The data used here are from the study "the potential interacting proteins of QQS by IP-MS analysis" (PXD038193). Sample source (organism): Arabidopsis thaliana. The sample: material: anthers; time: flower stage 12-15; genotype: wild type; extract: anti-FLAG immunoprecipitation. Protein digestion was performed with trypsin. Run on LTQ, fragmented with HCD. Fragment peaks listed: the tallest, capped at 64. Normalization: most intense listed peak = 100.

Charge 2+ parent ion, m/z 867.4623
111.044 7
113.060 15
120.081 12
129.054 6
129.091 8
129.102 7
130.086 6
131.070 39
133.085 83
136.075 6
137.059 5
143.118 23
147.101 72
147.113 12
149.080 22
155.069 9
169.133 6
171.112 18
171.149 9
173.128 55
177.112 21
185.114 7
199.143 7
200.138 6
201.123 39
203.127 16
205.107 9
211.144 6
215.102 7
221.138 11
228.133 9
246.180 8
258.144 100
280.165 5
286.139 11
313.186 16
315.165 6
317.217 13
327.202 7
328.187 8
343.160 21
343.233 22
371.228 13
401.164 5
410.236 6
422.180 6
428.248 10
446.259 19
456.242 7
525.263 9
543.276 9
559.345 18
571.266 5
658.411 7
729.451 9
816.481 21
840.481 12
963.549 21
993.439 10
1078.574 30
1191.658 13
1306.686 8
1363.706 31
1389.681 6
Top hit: SLGLGDLDFSAVIEAVK
How sure: high
Theoretical neutral mass: 1732.9247 Da; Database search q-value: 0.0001; Residues the ladder does not order: S1-L2
Peaks accounted for: 147.11 is y1, 246.18 is y2, 317.22 is y3, 446.26 is y4, 559.35 is y5, 658.41 is y6, 729.45 is y7, 816.48 is y8, 963.55 is y9, 1078.57 is y10, 1191.66 is y11, 1306.69 is y12, 1363.71 is y13, 201.12 is b2, 258.14 is b3, 371.23 is b4, 428.25 is b5, 543.28 is b6, 129.10 is y1-H2O, 130.09 is y1-NH3, 410.24 is b5-H2O, 525.26 is b6-H2O, 173.13 is a2, 343.23 is a4, 143.12 is internal LG-CO, 171.11 is internal LG, 228.13 is internal GLG, 286.14 is internal LGD, 343.16 is internal GLGD, 401.16 is internal GDLD, 120.08 is F immonium